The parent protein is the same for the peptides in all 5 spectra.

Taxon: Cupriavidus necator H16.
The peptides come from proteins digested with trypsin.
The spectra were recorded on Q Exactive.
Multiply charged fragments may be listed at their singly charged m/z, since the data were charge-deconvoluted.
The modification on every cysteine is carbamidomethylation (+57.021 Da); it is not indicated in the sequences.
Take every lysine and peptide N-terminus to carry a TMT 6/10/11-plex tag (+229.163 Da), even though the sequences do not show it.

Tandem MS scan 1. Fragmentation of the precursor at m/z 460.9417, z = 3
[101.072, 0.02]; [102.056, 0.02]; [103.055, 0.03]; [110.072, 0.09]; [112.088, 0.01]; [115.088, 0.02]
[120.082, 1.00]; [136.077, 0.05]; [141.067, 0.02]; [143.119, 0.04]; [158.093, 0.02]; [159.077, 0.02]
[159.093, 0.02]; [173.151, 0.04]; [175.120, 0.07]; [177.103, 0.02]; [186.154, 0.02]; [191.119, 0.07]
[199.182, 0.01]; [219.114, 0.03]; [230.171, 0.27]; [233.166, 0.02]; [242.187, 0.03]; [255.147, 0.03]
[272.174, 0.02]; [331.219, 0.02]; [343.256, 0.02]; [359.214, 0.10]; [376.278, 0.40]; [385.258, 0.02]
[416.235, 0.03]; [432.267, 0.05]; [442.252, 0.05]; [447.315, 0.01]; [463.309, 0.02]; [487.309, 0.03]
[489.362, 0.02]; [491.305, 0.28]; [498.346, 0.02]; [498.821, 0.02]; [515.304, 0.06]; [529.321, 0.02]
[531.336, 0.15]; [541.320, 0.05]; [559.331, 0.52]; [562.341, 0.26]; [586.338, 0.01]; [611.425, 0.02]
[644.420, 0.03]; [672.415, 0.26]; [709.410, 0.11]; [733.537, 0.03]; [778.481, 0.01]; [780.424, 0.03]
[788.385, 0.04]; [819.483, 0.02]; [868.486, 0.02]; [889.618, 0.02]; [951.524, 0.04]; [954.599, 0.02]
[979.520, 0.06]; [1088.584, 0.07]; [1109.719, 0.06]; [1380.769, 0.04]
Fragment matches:
102.056 → E immonium
120.082 → F immonium
191.119 → int(FA-CO)
219.114 → int(FA)
230.171 → cleaved tag
331.219 → a1+
359.214 → b1+
376.278 → y1+
432.267 → a2+
442.252 → b2-H2O+
491.305 → y2+
531.336 → a3+
541.320 → b3-H2O+
559.331 → b3+
562.341 → y3+
644.420 → a4+
672.415 → b4+
709.410 → y4+
819.483 → b5+
Candidates, best first:
- ETVIFADK (confidence 99%)

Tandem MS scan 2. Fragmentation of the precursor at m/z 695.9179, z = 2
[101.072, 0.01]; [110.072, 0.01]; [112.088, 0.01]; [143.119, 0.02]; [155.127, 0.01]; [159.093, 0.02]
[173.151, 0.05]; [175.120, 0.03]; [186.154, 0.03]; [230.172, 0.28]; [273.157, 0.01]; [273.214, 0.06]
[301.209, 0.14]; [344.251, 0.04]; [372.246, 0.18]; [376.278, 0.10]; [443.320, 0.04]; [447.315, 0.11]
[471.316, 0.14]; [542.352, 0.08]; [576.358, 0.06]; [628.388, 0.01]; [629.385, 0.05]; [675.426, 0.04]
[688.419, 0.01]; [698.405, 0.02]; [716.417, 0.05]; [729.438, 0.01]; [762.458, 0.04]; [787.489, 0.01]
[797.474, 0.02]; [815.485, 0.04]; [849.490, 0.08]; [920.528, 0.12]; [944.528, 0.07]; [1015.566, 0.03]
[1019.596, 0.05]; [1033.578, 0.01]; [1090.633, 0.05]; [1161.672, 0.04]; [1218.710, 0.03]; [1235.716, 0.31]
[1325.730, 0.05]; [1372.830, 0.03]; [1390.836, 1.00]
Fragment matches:
230.172 → cleaved tag
273.214 → a1+
301.209 → b1+
344.251 → a2+
372.246 → b2+
376.278 → y1+
443.320 → a3+
447.315 → y2+
471.316 → b3+
542.352 → b4+
576.358 → y3+
629.385 → b5+
675.426 → y4+
688.419 → a6+
698.405 → b6-H2O+
716.417 → b6+
762.458 → y5+
787.489 → a7+
797.474 → b7-H2O+
815.485 → b7+
849.490 → y6+
920.528 → y7+
944.528 → b8+
1015.566 → b9+
1019.596 → y8+
1090.633 → y9+
1390.836 → p+
Candidates, best first:
- AAVASSVEAK (confidence 99%)

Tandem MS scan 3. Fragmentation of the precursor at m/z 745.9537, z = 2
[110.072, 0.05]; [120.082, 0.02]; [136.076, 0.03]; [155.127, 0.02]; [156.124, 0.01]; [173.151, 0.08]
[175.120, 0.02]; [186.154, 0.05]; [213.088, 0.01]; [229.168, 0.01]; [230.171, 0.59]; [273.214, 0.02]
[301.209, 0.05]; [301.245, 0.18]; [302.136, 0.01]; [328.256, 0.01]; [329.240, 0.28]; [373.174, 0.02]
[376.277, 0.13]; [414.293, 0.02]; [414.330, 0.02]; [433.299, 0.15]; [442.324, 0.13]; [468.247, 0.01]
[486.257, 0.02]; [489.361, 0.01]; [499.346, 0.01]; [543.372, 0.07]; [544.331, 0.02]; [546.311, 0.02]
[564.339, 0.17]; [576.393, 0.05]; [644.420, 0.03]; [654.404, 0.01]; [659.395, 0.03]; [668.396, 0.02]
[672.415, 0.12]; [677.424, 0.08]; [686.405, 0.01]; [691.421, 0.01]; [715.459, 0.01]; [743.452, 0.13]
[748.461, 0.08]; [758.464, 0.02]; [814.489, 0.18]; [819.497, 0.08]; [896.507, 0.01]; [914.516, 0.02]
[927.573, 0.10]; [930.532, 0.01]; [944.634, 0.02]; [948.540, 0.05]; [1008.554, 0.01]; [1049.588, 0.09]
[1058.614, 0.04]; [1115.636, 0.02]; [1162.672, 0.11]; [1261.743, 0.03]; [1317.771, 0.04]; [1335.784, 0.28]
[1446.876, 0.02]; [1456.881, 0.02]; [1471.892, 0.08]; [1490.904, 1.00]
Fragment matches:
230.171 → cleaved tag
301.245 → a1+
302.136 → int(TEA)
329.240 → b1+
373.174 → int(TEAA)
376.277 → y1+
414.330 → a2+
433.299 → y2+
442.324 → b2+
543.372 → b3+
564.339 → y3+
644.420 → a4+
654.404 → b4-H2O+
672.415 → b4+
677.424 → y4+
715.459 → a5+
743.452 → b5+
748.461 → y5+
814.489 → b6+
819.497 → y6+
927.573 → b7+
930.532 → y7-H2O+
948.540 → y7+
1049.588 → y8+
1058.614 → b8+
1115.636 → b9+
1162.672 → y9+
1490.904 → p+
Candidates, best first:
- VLTEAAIMGK (confidence 99%)

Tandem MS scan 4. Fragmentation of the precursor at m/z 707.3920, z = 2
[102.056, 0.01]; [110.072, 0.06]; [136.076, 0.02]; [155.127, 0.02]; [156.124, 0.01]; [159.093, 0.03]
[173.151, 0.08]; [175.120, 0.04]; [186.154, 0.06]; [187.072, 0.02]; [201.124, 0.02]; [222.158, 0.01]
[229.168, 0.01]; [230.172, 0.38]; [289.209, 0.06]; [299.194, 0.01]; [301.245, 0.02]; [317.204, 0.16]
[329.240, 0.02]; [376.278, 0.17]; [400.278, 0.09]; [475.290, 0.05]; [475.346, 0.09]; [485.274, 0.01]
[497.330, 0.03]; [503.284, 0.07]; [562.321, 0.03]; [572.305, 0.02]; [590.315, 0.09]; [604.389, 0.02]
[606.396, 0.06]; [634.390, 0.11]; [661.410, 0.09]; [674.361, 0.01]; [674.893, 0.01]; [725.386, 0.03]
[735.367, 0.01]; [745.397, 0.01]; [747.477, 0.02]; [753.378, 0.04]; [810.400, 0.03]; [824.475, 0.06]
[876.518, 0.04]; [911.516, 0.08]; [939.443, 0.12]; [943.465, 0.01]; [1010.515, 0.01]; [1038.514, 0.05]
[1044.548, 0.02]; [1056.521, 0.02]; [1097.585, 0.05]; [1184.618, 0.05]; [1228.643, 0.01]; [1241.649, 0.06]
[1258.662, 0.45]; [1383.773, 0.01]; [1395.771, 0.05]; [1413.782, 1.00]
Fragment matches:
102.056 → E immonium
136.076 → Y immonium
159.093 → W immonium
230.172 → cleaved tag
289.209 → a1+
317.204 → b1+
376.278 → y1+
475.290 → a2+
475.346 → y2+
485.274 → b2-H2O+
503.284 → b2+
562.321 → a3+
572.305 → b3-H2O+
590.315 → b3+
604.389 → y3+
661.410 → y4+
725.386 → a4+
735.367 → b4-H2O+
753.378 → b4+
810.400 → b5+
824.475 → y5+
939.443 → b6+
1010.515 → a7+
1038.514 → b7+
1097.585 → y7+
1413.782 → p+
Candidates, best first:
- SWSYGEVK (confidence 99%)

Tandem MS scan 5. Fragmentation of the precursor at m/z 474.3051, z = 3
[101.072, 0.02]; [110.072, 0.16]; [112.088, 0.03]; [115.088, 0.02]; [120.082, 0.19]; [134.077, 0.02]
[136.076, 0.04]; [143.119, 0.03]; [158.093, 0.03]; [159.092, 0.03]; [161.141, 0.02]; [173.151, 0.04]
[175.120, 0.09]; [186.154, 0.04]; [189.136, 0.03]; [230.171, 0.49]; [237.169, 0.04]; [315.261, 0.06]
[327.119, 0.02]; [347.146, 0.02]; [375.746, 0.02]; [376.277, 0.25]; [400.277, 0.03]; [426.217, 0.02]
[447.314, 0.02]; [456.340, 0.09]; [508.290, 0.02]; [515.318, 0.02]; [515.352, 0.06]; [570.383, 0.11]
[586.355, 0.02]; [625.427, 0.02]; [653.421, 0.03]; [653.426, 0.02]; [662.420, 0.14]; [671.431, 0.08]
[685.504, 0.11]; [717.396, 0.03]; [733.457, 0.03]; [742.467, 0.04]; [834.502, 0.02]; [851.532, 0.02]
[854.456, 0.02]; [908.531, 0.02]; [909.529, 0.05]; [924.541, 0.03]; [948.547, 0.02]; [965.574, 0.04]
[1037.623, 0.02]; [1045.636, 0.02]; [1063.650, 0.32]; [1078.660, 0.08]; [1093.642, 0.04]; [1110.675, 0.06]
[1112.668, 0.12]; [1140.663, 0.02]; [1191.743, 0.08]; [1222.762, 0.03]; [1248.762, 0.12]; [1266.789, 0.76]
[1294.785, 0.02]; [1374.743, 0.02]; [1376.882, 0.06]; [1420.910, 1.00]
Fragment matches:
112.088 → R-NH3 immonium
120.082 → F immonium
230.171 → cleaved tag
315.261 → a1+
375.746 → y4++
376.277 → y1+
456.340 → b2+
515.352 → y2-NH3+
570.383 → b3+
653.421 → b4-H2O+
662.420 → y3-NH3+
671.431 → b4+
733.457 → y4-NH3+
742.467 → b5+
834.502 → y5-NH3+
851.532 → y5+
948.547 → y6-NH3+
965.574 → y6+
1045.636 → b7+
1078.660 → y7+
1420.910 → p+
Candidates, best first:
- LINTAFRK (confidence 99%)

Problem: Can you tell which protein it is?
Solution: DNA-directed RNA polymerase subunit beta' (rpoC, Q0K607).

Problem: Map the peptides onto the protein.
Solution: SWSYGEVK (32-39), LINTAFRK (610-617), ETVIFADK (622-629), AAVASSVEAK (950-959), VLTEAAIMGK (1337-1346).

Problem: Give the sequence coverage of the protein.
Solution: Covered residues: 44/1415 (3%).